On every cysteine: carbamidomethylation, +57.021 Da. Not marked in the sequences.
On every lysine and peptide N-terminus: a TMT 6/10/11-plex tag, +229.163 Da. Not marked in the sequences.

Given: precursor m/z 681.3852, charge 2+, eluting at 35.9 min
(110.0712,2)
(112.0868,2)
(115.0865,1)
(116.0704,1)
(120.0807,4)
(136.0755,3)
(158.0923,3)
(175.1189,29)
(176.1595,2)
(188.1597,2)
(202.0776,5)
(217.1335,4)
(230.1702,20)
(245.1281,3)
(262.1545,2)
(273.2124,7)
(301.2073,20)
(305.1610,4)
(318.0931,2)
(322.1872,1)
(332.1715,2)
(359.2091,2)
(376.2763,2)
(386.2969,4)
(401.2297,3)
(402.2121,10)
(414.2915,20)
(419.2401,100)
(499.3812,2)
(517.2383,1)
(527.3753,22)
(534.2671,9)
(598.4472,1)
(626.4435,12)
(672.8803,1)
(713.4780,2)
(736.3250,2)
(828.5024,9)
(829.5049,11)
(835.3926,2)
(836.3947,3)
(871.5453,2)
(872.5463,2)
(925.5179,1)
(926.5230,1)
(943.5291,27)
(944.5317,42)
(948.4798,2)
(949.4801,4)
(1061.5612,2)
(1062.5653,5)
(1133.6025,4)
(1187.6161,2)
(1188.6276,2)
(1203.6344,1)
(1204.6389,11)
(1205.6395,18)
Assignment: ALLVSDDPFR - firm
PTMs: only the fixed ones
Neutral mass: 1360.756 Da
Residues the ladder does not order: none
What each peak is:
m/z 419.2401: y3
m/z 175.1189: y1
m/z 943.5291: b7
m/z 527.3753: b3
m/z 414.2915: b2
m/z 301.2073: b1
m/z 230.1702: cleaved tag
m/z 626.4435: b4
m/z 402.2121: y3-NH3
m/z 534.2671: y4
m/z 828.5024: b6
m/z 273.2124: a1
m/z 305.1610: y2-NH3
m/z 217.1335: internal-PF-CO
m/z 386.2969: a2
m/z 120.0807: immonium F
m/z 158.0923: y1-NH3
m/z 245.1281: internal-PF
m/z 401.2297: y3-H2O
m/z 499.3812: a3
m/z 713.4780: b5
m/z 948.4798: y8
m/z 835.3926: y7
m/z 112.0868: immonium R-NH3
m/z 736.3250: y6
m/z 318.0931: internal-SDD
m/z 1061.5612: y9
m/z 517.2383: y4-NH3
m/z 322.1872: y2
m/z 598.4472: a4
m/z 925.5179: b7-H2O

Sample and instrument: Organism of origin: Chryseobacterium sp. P567. Sample details: strain: WX1; material: cells; time: 24 h; medium: doxycycline degradation medium. Cleavage enzyme: trypsin. These are HCD spectra acquired on Orbitrap Exploris 480.